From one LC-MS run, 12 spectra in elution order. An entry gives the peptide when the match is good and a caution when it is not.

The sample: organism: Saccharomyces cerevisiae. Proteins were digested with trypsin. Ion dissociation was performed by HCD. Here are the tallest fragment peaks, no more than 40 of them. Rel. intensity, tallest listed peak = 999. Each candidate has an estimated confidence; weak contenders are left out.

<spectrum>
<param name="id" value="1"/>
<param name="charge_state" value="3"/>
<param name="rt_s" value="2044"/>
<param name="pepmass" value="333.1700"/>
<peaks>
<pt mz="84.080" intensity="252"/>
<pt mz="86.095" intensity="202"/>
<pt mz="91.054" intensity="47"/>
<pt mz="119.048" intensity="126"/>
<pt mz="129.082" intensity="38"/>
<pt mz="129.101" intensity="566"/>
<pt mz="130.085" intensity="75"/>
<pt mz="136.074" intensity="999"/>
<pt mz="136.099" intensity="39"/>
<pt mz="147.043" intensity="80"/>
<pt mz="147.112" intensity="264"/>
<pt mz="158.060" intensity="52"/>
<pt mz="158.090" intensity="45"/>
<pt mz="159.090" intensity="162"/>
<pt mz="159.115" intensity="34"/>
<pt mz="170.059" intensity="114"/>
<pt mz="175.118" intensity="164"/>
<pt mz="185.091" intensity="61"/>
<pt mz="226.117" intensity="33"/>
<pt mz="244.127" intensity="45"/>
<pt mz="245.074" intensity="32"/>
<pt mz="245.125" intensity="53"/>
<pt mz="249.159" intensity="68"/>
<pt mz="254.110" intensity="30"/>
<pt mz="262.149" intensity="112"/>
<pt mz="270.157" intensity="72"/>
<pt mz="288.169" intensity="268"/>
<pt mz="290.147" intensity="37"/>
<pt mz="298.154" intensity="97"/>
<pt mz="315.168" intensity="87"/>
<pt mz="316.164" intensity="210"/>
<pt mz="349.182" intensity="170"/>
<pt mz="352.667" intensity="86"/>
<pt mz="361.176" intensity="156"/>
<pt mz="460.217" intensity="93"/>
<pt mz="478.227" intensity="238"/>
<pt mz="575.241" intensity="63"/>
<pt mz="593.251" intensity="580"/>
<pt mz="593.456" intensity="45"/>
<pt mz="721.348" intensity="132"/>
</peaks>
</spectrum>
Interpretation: YIKDESSR
ID confidence: 99%
Ion assignments:
175.118  y1 +R
262.149  y2 +S
349.182  y3 +S
478.227  y4 +E
593.251  y5 +D
721.348  y6 +K
361.176  y6(2+)
158.090  y1-NH3
245.125  y2-NH3
460.217  y4-H2O
575.241  y5-H2O
352.667  y6-NH3(2+)
249.159  a2
244.127  internal KD
245.074  internal DE
84.080  Imm-K-NH3
86.095  Imm-L/I
136.074  Imm-Y

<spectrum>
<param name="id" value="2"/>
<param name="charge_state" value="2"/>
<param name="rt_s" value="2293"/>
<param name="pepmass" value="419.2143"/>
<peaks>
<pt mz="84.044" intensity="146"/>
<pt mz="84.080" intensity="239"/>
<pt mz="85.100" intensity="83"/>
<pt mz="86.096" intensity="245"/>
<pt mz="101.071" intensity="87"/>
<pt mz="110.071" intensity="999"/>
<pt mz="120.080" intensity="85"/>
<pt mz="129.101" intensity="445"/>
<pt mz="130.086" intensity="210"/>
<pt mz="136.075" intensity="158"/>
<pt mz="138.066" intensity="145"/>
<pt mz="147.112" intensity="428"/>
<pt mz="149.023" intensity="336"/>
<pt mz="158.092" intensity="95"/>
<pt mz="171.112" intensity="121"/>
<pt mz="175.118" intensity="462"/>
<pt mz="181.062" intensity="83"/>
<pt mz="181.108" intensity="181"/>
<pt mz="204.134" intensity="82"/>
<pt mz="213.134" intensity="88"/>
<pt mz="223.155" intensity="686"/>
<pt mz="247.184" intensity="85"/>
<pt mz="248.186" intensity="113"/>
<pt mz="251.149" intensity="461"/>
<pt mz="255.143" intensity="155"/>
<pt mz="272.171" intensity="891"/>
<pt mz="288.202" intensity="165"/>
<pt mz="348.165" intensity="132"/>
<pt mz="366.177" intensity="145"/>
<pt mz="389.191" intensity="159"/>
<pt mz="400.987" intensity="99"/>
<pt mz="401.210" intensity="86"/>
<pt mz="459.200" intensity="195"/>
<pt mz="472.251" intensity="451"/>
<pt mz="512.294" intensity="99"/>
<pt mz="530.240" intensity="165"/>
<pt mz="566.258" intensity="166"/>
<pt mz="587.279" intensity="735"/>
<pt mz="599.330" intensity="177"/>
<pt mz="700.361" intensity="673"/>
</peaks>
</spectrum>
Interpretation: HLDAEPR
ID confidence: 99%
Ion assignments:
175.118  y1 +R
272.171  y2 +P
401.210  y3 +E
472.251  y4 +A
587.279  y5 +D
700.361  y6 +L
251.149  b2 +HL
366.177  b3 +D
566.258  b5 +AE
158.092  y1-NH3
255.143  y2-NH3
348.165  b3-H2O
223.155  a2
84.044  Imm-E-H2O
86.096  Imm-L/I
110.071  Imm-H

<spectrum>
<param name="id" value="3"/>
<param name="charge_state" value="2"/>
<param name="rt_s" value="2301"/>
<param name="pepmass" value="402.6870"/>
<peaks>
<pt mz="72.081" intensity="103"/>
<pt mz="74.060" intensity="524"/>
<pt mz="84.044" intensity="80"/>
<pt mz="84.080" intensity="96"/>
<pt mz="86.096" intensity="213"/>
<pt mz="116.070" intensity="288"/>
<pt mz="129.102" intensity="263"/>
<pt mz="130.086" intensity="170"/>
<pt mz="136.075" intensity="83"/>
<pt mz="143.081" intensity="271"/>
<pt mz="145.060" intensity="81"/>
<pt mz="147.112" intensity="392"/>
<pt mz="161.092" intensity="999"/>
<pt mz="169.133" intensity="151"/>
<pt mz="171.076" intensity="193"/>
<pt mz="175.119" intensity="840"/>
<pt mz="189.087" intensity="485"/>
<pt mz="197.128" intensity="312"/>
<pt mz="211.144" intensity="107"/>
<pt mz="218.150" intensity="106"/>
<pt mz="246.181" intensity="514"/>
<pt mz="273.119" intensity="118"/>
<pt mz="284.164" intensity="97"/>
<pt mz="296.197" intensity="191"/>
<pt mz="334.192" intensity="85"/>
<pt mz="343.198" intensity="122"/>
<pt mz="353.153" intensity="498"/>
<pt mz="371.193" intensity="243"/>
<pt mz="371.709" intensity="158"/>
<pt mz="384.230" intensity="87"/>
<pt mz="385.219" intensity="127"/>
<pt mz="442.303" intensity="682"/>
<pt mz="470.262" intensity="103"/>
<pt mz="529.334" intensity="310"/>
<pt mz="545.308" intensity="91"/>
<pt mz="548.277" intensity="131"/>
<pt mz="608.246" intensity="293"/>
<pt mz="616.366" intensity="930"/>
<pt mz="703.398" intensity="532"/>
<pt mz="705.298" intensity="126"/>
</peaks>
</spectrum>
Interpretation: VPGC[+71.0371]SDR
ID confidence: 90%
Ion assignments:
175.119  y1 +R
608.246  y5
705.298  y6 +P
353.153  y6(2+)
197.128  b2 +VP
273.119  y2-NH3
169.133  a2
72.081  Imm-V
Probable second peptide in the scan: TSSSPVVK (2+, m/z 402.73): y1 147.112, b2 189.087, y2 246.181, y4 442.303, y5 529.334, y6 616.366, y7 703.398

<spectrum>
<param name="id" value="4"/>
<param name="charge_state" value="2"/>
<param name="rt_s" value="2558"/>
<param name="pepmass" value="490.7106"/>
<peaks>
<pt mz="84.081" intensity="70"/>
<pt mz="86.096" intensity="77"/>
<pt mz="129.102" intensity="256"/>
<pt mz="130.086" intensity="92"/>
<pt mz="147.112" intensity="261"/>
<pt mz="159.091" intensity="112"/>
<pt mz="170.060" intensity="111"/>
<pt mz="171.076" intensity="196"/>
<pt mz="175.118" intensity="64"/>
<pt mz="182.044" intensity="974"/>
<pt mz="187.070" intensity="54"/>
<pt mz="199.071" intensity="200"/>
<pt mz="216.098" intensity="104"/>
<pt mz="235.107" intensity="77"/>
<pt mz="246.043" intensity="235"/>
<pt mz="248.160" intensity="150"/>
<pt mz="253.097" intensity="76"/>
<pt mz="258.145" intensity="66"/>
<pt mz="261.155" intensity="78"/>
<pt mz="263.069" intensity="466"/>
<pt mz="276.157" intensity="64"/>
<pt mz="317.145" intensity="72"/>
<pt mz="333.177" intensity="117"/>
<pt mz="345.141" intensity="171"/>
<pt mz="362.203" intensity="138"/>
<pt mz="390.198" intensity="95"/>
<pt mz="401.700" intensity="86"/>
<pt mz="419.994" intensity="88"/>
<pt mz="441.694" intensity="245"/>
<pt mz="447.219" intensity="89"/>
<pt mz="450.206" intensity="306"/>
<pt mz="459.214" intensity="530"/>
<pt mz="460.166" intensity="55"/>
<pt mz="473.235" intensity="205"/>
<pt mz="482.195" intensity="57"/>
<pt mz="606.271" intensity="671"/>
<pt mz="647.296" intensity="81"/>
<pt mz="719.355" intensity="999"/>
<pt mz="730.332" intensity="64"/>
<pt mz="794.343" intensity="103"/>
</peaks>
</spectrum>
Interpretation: WM[+15.9949]QENEK
ID confidence: 90%
Ion assignments:
147.112  y1 +K
276.157  y2 +E
390.198  y3 +N
647.296  y5 +QE
794.343  y6 +M[+15.9949]
129.102  y1-H2O
130.086  y1-NH3
258.145  y2-H2O
730.332  y6-CH4SO
482.195  prec-NH3(2+)
84.081  Imm-K-NH3
159.091  Imm-W

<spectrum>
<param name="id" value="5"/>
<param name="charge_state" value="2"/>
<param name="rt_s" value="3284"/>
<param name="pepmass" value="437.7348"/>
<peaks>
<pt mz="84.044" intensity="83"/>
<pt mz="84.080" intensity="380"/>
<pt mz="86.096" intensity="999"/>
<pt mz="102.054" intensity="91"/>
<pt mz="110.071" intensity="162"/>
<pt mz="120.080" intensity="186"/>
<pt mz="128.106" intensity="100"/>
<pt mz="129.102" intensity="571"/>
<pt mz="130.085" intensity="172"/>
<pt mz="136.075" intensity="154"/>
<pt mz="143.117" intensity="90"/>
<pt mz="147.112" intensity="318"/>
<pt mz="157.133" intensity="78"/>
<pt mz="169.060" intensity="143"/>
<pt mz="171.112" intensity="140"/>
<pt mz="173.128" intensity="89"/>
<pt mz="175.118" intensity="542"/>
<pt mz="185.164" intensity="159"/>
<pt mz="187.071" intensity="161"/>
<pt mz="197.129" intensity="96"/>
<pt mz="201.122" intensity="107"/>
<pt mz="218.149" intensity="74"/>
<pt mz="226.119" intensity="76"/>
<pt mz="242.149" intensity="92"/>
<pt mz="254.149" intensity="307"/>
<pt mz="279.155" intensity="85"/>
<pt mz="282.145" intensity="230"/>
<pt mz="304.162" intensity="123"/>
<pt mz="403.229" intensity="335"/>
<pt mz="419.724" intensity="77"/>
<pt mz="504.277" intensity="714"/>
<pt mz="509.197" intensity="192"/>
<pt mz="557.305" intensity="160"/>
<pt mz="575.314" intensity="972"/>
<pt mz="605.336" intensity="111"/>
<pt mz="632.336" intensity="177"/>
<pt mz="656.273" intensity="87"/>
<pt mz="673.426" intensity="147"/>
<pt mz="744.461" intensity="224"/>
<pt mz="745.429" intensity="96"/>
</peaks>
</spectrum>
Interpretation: EGIATVER
ID confidence: 99%
Ion assignments:
175.118  y1 +R
304.162  y2 +E
403.229  y3 +V
504.277  y4 +T
575.314  y5 +A
745.429  y7 +GI
187.071  b2 +EG
557.305  y5-H2O
279.155  y5-H2O(2+)
169.060  b2-H2O
282.145  b3-H2O
102.054  a1
143.117  internal GI-CO
171.112  internal GI
173.128  internal TV-CO
201.122  internal TV
242.149  internal GIA
84.044  Imm-E-H2O
86.096  Imm-L/I

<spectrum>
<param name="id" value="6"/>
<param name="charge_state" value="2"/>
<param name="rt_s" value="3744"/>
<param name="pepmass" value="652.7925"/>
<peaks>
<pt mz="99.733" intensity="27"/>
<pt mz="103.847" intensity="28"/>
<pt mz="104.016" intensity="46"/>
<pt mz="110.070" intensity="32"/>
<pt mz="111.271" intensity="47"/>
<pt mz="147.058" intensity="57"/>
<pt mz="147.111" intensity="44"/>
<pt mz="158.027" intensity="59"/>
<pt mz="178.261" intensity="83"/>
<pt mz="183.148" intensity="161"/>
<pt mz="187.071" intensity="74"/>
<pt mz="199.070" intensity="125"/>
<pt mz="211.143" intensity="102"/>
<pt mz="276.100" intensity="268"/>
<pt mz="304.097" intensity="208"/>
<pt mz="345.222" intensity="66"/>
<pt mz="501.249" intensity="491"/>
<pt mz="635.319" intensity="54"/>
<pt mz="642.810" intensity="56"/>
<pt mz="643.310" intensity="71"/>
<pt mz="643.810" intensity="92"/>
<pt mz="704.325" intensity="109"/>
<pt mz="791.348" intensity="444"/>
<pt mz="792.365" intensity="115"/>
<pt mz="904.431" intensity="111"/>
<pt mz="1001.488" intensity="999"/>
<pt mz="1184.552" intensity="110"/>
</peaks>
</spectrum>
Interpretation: C[+71.0371]EPLSEDDVAR
ID confidence: 90%
Ion assignments:
345.222  y3 +VAR
704.325  y6 +EDD
791.348  y7 +S
904.431  y8 +L
1001.488  y9 +P
501.249  y9(2+)
304.097  b2 +C[+71.0371]E
147.058  a1
276.100  a2
183.148  internal PL-CO
211.143  internal PL

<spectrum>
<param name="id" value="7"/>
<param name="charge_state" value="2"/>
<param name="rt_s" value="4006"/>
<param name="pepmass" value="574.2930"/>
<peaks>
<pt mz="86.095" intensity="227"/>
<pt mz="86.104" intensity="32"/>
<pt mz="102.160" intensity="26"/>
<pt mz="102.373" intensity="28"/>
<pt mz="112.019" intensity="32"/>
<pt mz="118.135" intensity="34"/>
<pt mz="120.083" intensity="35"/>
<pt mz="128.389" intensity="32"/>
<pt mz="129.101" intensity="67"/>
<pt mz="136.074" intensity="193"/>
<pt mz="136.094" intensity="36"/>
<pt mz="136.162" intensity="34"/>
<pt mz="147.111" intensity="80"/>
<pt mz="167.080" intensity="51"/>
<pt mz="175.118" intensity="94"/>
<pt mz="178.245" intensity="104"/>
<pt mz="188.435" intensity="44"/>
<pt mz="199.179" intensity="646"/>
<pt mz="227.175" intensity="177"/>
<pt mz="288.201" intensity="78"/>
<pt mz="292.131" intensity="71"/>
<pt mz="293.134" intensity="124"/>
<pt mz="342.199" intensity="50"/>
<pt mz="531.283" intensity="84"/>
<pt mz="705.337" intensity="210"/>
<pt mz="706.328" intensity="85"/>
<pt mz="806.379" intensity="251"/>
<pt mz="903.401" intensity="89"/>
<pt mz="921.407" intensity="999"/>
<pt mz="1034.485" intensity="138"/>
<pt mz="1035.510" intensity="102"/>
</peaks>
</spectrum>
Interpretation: LLDTC[+71.0371]NEIR
ID confidence: 90%
Ion assignments:
175.118  y1 +R
288.201  y2 +I
531.283  y4 +NE
705.337  y5 +C[+71.0371]
806.379  y6 +T
921.407  y7 +D
1034.485  y8 +L
227.175  b2 +LL
342.199  b3 +D
903.401  y7-H2O
199.179  a2
86.095  Imm-L/I

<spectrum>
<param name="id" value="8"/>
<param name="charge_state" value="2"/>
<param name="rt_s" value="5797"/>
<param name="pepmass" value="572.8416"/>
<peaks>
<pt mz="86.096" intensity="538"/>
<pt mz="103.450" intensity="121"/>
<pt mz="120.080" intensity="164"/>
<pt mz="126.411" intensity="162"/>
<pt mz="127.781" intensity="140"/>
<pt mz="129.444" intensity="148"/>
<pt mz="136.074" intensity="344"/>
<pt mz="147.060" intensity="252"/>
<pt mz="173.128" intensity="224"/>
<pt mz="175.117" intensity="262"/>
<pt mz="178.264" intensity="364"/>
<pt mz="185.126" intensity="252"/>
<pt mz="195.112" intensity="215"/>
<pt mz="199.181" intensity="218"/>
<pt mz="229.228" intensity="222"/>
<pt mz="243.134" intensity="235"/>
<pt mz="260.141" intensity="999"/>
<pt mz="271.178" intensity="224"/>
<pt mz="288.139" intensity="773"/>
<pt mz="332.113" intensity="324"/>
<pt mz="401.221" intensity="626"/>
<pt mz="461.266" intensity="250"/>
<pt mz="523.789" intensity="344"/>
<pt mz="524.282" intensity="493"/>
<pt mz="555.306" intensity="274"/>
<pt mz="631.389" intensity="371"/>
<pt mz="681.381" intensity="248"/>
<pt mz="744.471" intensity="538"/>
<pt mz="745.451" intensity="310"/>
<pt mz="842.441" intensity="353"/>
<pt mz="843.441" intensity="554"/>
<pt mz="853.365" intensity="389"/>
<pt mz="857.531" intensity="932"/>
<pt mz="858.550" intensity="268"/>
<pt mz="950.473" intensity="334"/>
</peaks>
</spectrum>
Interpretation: C[+71.0371]LILGLGSIGK
ID confidence: 90%
Ion assignments:
461.266  y5
631.389  y7 +GL
744.471  y8 +L
857.531  y9 +I
288.139  b2 +C[+71.0371]L
401.221  b3 +I
147.060  a1
260.141  a2
86.096  Imm-L/I

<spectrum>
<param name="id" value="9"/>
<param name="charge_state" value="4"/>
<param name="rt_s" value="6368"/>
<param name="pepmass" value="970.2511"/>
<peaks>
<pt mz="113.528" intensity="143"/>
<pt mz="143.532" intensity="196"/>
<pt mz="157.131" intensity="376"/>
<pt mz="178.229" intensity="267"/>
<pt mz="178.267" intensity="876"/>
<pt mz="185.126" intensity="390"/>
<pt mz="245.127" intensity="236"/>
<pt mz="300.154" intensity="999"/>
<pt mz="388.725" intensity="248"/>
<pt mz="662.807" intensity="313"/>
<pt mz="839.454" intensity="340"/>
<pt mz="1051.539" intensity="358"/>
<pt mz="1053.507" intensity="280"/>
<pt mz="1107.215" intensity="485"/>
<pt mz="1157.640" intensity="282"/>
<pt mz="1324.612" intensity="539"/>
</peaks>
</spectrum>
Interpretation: IADLFFSQNHIQQGTSLLLDALKGDTPDQGHLQTR
ID confidence: 60%
Alternatives: none of these 40%
Ion assignments:
839.454  y7
1051.539  y9 +PD
1324.612  y12 +GDT
662.807  y12(2+)
185.126  b2 +IA
300.154  b3 +D
157.131  a2

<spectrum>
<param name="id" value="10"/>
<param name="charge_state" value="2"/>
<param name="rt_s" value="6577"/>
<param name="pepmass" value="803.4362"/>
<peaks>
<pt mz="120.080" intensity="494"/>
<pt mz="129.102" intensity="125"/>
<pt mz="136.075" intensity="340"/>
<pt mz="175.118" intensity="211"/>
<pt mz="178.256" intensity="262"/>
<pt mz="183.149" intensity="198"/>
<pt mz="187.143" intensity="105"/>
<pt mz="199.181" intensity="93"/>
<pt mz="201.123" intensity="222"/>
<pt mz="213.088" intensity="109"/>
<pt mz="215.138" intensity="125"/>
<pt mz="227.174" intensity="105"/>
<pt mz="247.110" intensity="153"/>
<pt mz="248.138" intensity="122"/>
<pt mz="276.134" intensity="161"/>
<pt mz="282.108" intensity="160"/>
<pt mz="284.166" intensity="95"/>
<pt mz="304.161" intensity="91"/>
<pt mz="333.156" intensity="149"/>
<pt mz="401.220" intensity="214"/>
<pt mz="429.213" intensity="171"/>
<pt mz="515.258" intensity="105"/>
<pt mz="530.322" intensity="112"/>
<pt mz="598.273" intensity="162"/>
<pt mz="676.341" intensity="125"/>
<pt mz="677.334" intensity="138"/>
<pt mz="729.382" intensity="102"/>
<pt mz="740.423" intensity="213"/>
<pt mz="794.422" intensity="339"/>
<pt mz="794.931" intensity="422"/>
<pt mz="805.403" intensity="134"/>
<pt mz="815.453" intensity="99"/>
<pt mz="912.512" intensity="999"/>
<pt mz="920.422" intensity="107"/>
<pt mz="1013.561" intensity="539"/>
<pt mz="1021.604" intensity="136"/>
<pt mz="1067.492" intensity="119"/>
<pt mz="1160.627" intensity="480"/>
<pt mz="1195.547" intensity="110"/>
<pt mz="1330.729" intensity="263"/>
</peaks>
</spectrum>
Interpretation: QFGLFTPIGDILER
ID confidence: 99%
Ion assignments:
175.118  y1 +R
304.161  y2 +E
530.322  y4 +IL
815.453  y7 +IGD
912.512  y8 +P
1013.561  y9 +T
1160.627  y10 +F
1330.729  y12 +GL
276.134  b2 +QF
333.156  b3 +G
429.213  b4-NH3
676.341  b6-H2O
677.334  b6-NH3
248.138  a2
794.422  prec-H2O(2+)
794.931  prec-NH3(2+)
199.181  internal IL-CO
227.174  internal IL
120.080  Imm-F

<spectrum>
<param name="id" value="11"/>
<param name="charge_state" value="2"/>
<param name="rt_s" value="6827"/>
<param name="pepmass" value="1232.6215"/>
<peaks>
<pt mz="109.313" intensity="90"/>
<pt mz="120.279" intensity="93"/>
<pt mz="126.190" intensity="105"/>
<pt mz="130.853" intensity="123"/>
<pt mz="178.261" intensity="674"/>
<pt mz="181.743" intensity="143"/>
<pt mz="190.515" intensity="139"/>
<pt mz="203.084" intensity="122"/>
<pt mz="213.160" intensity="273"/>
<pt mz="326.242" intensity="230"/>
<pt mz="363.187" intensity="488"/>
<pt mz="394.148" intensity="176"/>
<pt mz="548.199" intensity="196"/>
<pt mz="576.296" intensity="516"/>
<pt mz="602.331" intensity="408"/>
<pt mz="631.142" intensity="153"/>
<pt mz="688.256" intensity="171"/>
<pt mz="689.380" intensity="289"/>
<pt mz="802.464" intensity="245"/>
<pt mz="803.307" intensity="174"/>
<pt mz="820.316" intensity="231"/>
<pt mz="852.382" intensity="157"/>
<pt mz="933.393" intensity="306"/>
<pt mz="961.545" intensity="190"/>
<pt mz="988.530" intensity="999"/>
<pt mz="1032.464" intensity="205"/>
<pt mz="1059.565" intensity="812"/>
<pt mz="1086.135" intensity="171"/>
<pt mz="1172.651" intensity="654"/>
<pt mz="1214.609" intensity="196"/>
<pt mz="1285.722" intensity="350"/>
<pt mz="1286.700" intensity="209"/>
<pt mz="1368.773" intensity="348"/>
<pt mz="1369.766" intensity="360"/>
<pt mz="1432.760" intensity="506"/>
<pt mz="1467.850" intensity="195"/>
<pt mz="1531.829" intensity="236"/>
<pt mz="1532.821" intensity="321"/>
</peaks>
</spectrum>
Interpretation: IDM[+15.9949]GDGTNLVM[+15.9949]ILAGELLNVSEK
ID confidence: 99%
Ion assignments:
363.187  y3 +SEK
576.296  y5 +NV
689.380  y6 +L
802.464  y7 +L
988.530  y9 +GE
1059.565  y10 +A
1172.651  y11 +L
1285.722  y12 +I
1432.760  y13 +M[+15.9949]
1531.829  y14 +V
548.199  b5
820.316  b8 +GTN
933.393  b9 +L
1032.464  b10 +V
1368.773  y13-CH4SO
688.256  b7-H2O
213.160  internal LV
1369.766  y13-CH4SO M+1
1532.821  y14 M+1

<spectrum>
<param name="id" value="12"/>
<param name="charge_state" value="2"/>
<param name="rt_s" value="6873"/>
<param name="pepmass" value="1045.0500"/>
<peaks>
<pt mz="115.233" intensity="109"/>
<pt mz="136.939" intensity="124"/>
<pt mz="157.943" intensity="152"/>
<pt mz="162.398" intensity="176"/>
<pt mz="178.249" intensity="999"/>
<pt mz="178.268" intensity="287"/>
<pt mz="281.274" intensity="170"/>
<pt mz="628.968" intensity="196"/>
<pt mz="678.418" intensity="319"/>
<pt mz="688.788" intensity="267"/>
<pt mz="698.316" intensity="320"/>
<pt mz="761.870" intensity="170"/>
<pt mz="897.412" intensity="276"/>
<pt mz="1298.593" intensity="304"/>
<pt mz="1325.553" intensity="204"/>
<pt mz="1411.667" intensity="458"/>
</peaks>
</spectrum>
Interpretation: [-17.0265]-QLLLNILNSSIAQYSGSER
ID confidence: 60%
Alternatives: none of these 40%
Ion assignments:
698.316  y6
897.412  y8 +AQ
1298.593  y12
1411.667  y13 +L
678.418  b6